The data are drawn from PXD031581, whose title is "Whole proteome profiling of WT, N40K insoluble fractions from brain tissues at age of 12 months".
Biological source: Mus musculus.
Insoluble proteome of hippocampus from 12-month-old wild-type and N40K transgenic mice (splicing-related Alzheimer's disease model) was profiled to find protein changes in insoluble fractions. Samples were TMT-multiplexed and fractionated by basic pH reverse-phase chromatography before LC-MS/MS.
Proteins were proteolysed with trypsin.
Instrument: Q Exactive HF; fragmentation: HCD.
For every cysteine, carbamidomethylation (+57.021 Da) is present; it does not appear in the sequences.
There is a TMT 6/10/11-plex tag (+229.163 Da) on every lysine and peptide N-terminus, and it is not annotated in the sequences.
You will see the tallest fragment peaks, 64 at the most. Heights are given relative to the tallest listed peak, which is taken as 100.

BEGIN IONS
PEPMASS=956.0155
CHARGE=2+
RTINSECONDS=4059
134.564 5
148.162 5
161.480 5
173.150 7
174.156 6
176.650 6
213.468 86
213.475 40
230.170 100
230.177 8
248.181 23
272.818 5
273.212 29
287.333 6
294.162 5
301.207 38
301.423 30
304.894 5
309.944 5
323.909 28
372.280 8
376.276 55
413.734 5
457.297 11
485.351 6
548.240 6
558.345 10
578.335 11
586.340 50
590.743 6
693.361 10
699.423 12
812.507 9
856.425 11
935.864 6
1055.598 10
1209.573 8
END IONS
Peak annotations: {"376.276": "y1", "578.335": "y3", "693.361": "y4", "856.425": "y5", "301.207": "b1", "457.297": "b3", "586.340": "b4", "699.423": "b5", "812.507": "b6", "1055.598": "b8", "273.212": "a1", "372.280": "a2", "558.345": "a4", "230.170": "intact tag"}
ID: AVGEIIQDYDSDK (prob. 0.99)
Modifications: only the fixed ones | Theoretical neutral mass: 1910.0039 Da | Precursor error: +6.6 ppm | Explained intensity: 54% | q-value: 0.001 | Protein: Copine-9 (Cpne9, Q1RLL3) | Location: 336-348 | Measured neutral mass: 1910.016 Da